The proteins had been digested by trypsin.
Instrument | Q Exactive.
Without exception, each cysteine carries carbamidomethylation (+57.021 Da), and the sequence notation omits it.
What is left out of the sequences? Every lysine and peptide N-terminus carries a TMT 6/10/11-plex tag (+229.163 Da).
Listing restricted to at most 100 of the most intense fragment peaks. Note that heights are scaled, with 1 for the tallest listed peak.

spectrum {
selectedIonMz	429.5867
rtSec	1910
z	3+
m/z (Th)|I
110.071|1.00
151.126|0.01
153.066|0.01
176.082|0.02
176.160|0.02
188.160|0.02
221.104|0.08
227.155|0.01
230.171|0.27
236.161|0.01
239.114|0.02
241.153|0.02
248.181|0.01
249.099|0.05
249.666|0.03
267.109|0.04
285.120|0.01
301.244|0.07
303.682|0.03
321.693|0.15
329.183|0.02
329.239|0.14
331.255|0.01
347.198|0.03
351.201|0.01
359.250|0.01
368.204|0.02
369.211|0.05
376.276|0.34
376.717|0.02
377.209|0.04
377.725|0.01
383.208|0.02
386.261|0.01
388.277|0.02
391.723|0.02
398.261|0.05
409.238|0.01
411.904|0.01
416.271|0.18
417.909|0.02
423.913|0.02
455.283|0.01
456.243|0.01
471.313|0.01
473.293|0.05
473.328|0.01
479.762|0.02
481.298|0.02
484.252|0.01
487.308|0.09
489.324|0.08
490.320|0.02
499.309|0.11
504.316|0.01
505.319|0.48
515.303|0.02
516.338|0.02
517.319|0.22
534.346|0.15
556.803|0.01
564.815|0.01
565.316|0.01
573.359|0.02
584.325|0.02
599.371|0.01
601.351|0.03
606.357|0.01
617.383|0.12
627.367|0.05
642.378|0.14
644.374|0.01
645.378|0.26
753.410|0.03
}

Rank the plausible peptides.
{"VSTQHEK": 0.99}

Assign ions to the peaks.
Imm-H: 110.07
y2: 505.32
y1: 376.28
cleaved tag: 230.17
b4: 645.38
b3: 517.32
b2: 416.27
y3++: 321.69
b1: 329.24
y3: 642.38
a4: 617.38
b3-H2O: 499.31
y2-H2O: 487.31
a3: 489.32
a1: 301.24
internal HE-H2O: 249.10
b4-H2O: 627.37
b2-H2O: 398.26
y4-NH3++: 377.21
internal HE: 267.11
y4-NH3: 753.41
b5++: 391.72
internal HE-CO: 239.11
y6++: 479.76
b5-NH3++: 383.21
a2: 388.28
prec-NH3+++: 423.91
y4-H2O++: 376.72
b6++: 456.24
y1-NH3: 359.25

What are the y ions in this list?
y1, y2, y3 and y6.

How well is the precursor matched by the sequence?
Calculation gives m/z 429.5871, hence an error of -1.0 ppm.

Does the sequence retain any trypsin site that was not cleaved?
No.